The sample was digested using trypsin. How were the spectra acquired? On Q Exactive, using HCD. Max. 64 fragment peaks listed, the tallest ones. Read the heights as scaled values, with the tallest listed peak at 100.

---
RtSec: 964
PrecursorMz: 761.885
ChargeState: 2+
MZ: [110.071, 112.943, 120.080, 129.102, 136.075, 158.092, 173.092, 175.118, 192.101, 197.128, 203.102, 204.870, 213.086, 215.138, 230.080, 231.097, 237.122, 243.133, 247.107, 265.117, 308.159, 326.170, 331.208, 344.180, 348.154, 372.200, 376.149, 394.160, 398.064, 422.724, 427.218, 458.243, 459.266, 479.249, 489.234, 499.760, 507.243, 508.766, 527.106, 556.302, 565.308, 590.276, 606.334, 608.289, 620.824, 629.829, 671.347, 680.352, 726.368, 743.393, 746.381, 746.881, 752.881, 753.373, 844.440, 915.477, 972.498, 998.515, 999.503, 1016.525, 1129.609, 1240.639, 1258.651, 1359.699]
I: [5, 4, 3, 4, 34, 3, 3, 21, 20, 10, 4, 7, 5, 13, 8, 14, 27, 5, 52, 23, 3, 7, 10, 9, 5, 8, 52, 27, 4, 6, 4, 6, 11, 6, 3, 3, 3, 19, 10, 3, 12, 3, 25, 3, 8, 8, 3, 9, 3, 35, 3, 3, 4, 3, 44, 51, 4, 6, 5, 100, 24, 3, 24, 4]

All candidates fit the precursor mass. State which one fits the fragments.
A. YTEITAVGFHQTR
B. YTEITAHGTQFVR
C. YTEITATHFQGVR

Answer C: YTEITATHFQGVR.

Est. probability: 99%
Matched peaks:
110.07,immonium H
120.08,immonium F
136.08,immonium Y
158.09,y1-NH3
173.09,int. TA
175.12,y1
197.13,int. IT-H2O
203.10,int. TE-CO
213.09,int. TE-H2O
215.14,int. IT
231.10,int. TE
237.12,a2
243.13,int. EI
247.11,b2-H2O
265.12,b2
326.17,int. TEI-H2O
331.21,y3
344.18,int. TEI
372.20,y6^2
376.15,b3-H2O
394.16,b3
422.72,y7^2
458.24,y8^2
459.27,y4
479.25,a4
489.23,b4-H2O
499.76,y9-H2O^2
507.24,b4
508.77,y9^2
556.30,y10-H2O^2
565.31,y10^2
590.28,b5-H2O
606.33,y5
608.29,b5
620.82,y11-H2O^2
629.83,y11^2
671.35,y12-H2O^2
680.35,y12^2
726.37,y6-NH3
743.39,y6
752.88,parent-H2O^2
753.37,parent-NH3^2
844.44,y7
915.48,y8
998.52,y9-H2O
999.50,y9-NH3
1016.53,y9
1129.61,y10
1240.64,y11-H2O
1258.65,y11
1359.70,y12